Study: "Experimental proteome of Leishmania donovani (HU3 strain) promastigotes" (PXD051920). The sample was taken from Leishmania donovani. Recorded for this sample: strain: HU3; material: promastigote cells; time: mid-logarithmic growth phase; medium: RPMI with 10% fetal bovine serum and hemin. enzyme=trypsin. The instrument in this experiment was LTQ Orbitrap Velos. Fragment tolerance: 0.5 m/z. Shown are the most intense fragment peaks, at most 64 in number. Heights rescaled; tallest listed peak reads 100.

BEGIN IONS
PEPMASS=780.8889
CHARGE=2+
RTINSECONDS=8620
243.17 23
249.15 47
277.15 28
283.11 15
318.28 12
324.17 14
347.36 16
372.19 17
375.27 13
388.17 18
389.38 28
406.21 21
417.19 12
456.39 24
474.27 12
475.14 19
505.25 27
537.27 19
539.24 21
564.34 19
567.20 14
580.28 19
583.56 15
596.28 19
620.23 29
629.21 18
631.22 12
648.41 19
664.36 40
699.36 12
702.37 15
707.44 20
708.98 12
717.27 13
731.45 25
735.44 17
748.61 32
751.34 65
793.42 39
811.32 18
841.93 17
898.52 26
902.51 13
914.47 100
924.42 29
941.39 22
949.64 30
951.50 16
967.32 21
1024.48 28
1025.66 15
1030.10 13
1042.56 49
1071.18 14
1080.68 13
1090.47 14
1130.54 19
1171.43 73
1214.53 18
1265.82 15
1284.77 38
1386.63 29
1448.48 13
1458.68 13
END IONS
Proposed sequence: LYLEQYMDSATVK 99%
PTMs: none; Calculated monoisotopic mass: 1559.7541 Da; Mass error: +5.8 ppm; Explained intensity: 44%; Backbone bonds with an ion: 8 of 12; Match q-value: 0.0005; Observed mass: 1559.763 Da
Peak annotations: 249.15 -> a2, 277.15 -> b2, 347.36 -> y3, 372.19 -> b3-H2O, 505.25 -> y5, 620.23 -> y6, 629.21 -> b5-H2O, 751.34 -> y7, 793.42 -> b6-NH3, 914.47 -> y8, 924.42 -> b7-NH3, 941.39 -> b7, 1024.48 -> y9-H2O, 1025.66 -> y9-H2O isotope, 1042.56 -> y9, 1171.43 -> y10, 1214.53 -> b10, 1284.77 -> y11